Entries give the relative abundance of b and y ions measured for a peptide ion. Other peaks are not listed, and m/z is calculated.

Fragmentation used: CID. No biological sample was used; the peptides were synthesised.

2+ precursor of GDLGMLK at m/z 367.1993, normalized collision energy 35
147.113	16	y(1)
173.056	7	b(2)
260.197	20	y(2)
281.175	6	y(5)++
286.140	36	b(3)
338.689	46	y(6)++
343.161	5	b(4)
391.237	10	y(3)
448.259	100	y(4)
474.202	18	b(5)
561.343	13	y(5)
587.286	7	b(6)
676.370	2	y(6)

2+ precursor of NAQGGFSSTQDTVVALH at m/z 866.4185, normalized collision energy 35
269.161	4	y(2)
314.146	8	b(3)
340.198	23	y(3)
371.167	5	b(4)
428.189	3	b(5)
439.266	24	y(4)
538.335	9	y(5)
575.257	12	b(6)
639.382	14	y(6)
662.289	8	b(7)
681.338	1	y(13)++
709.849	3	y(14)++
749.321	4	b(8)
754.409	21	y(7)
773.878	86	y(15)++
809.397	16	y(16)++
850.369	3	b(9)
882.468	15	y(8)
978.428	5	b(10)
983.516	38	y(9)
1070.548	60	y(10)
1093.454	9	b(11)
1157.580	100	y(11)
1194.502	4	b(12)
1293.571	12	b(13)
1304.648	21	y(12)
1361.670	20	y(13)
1392.639	19	b(14)
1418.691	57	y(14)
1463.676	5	b(15)
1546.750	1	y(15)
1576.760	9	b(16)

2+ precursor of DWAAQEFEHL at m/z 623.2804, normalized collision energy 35
269.161	5	y(2)
302.114	28	b(2)
337.661	1	y(5)++
373.151	27	b(3)
398.203	5	y(3)
401.690	3	y(6)++
437.209	3	y(7)++
444.188	22	b(4)
472.727	5	y(8)++
545.272	29	y(4)
557.733	100	b(9)++
565.767	35	y(9)++
572.246	12	b(5)
674.314	23	y(5)
701.289	14	b(6)
802.373	35	y(6)
848.357	8	b(7)
873.410	47	y(7)
944.447	70	y(8)
977.400	8	b(8)
1114.459	6	b(9)

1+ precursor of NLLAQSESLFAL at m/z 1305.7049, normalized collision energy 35
540.314	4	b(5)
627.346	4	b(6)
756.389	9	b(7)
766.398	3	y(7)
843.421	7	b(8)
894.457	3	y(8)
956.505	34	b(9)
965.494	4	y(9)
1078.578	2	y(10)
1103.573	70	b(10)
1174.610	100	b(11)

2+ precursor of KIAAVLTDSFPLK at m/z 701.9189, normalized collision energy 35
242.186	8	b(2)
260.197	3	y(2)
298.710	3	b(6)++
313.223	6	b(3)
357.250	33	y(3)
384.261	8	b(4)
460.758	2	y(8)++
483.329	30	b(5)
504.318	11	y(4)
523.798	3	b(10)++
572.324	5	b(11)++
581.329	3	y(11)++
591.350	61	y(5)
596.413	29	b(6)
628.866	5	b(12)++
637.871	6	y(12)++
706.377	2	y(6)
807.425	56	y(7)
812.488	50	b(8)
899.520	8	b(9)
920.509	98	y(8)
1019.577	48	y(9)
1046.588	36	b(10)
1090.614	32	y(10)
1143.641	5	b(11)
1161.651	100	y(11)
1256.725	18	b(12)
1274.735	41	y(12)

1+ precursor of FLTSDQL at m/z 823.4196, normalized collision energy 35
260.160	6	y(2)
261.160	4	b(2)
362.207	8	b(3)
375.187	9	y(3)
449.239	5	b(4)
462.219	15	y(4)
563.267	95	y(5)
564.266	60	b(5)
676.351	4	y(6)
692.325	100	b(6)

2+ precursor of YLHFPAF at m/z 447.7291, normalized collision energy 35
166.086	84	y(1)
237.123	14	y(2)
277.155	9	b(2)
281.145	2	b(4)++
329.671	9	b(5)++
334.176	18	y(3)
365.190	52	b(6)++
366.197	18	y(6)++
414.214	15	b(3)
481.245	5	y(4)
561.282	23	b(4)
618.303	18	y(5)
658.335	13	b(5)
729.372	100	b(6)
731.388	23	y(6)

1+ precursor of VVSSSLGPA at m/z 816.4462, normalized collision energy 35
244.129	3	y(3)
286.176	2	b(3)
357.213	12	y(4)
444.245	14	y(5)
460.240	5	b(5)
531.277	21	y(6)
573.324	62	b(6)
618.309	26	y(7)
630.346	100	b(7)
717.378	2	y(8)
727.398	6	b(8)

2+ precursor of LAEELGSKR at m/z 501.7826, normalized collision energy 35
175.119	10	y(1)
185.128	23	b(2)
280.679	4	y(5)++
303.214	4	y(2)
314.171	11	b(3)
345.201	8	y(6)++
390.246	14	y(3)
409.722	78	y(7)++
443.214	29	b(4)
445.241	91	y(8)++
447.267	100	y(4)
556.298	9	b(5)
560.352	63	y(5)
613.319	3	b(6)
689.394	51	y(6)
700.351	3	b(7)
818.437	64	y(7)
828.446	4	b(8)
889.474	10	y(8)

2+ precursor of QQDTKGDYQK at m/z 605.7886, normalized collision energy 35
420.217	57	y(7)++
438.235	100	y(3)
532.736	29	b(9)++
541.759	14	y(9)++
610.283	14	y(5)
738.378	14	y(6)
773.342	29	b(7)
839.426	29	y(7)
954.453	29	y(8)

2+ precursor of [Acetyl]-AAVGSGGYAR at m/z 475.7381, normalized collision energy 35
175.119	6	y(1)
185.092	8	b(2)
246.156	7	y(2)
284.160	35	b(3)
334.162	2	y(7)++
341.182	13	b(4)
383.696	34	y(8)++
409.219	4	y(3)
419.214	18	y(9)++
428.214	18	b(5)
466.241	100	y(4)
485.235	4	b(6)
523.262	28	y(5)
542.257	10	b(7)
610.294	19	y(6)
667.316	85	y(7)
705.320	10	b(8)
766.384	6	y(8)
776.357	6	b(9)

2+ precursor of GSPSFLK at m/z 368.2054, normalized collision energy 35
145.061	8	b(2)
147.113	8	y(1)
242.114	1	b(3)
260.197	3	y(2)
296.179	100	y(5)++
329.146	2	b(4)
339.695	17	y(6)++
407.265	2	y(3)
476.214	4	b(5)
494.297	3	y(4)
589.298	9	b(6)
591.350	26	y(5)